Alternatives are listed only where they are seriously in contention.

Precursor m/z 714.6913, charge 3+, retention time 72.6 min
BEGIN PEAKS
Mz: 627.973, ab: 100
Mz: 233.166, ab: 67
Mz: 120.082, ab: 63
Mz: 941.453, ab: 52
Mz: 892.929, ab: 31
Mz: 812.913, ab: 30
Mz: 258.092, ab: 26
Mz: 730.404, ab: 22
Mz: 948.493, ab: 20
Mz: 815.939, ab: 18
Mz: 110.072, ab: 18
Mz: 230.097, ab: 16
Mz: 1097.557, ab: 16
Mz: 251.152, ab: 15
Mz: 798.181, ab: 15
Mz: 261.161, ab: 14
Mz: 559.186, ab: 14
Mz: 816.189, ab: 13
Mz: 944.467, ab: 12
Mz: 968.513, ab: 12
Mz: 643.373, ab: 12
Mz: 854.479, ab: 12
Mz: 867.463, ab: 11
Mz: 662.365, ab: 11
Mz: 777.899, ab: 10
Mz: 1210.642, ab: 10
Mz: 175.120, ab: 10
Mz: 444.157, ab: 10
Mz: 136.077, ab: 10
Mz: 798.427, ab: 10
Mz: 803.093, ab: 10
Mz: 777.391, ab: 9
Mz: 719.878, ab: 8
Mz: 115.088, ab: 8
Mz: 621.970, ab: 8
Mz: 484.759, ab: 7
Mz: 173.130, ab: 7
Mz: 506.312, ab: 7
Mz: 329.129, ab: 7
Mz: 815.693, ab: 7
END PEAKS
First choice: LFPC[+57.0215]ADDLLETHSHFLAR 0.99
PTMs: carbamidomethylation on C4
Formula: C96H144N26O28S
Precursor error: +7.3 ppm
Intensity explained: 79%
Cleavages seen: 14 of 17
Protein's organism: Homo sapiens
Stretches of unproven order: L1-F2, F15-A17
Fragment assignments: [(627.97, "y16^3"), (233.17, "a2"), (120.08, "Imm-F"), (941.45, "y16^2"), (892.93, "y15^2"), (812.91, "y14^2"), (258.09, "int PC[+57.0215]"), (730.40, "y6"), (110.07, "Imm-H"), (230.10, "int PC[+57.0215]-CO"), (1097.56, "y9"), (261.16, "b2"), (559.19, "int PC[+57.0215]ADD"), (968.51, "y8"), (643.37, "y5"), (867.46, "y7"), (662.37, "y11^2"), (777.90, "y13^2 13C"), (1210.64, "y10"), (175.12, "y1"), (444.16, "int PC[+57.0215]AD"), (777.39, "y13^2"), (719.88, "y12^2"), (484.76, "y8^2"), (506.31, "y4"), (329.13, "int PC[+57.0215]A")]

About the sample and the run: The sample originates from Homo sapiens. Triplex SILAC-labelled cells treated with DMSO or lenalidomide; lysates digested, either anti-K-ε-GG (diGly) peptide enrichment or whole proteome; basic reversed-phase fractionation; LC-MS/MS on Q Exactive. The sample: extract: whole proteome; method: triplex SILAC (light/medium/heavy), basic reversed-phase fractionation, Q Exactive; silac mix: light DMSO, medium lenalidomide 1 uM, heavy lenalidomide 10 uM; fraction: 22. The proteins had been digested by trypsin. Fragmentation | HCD.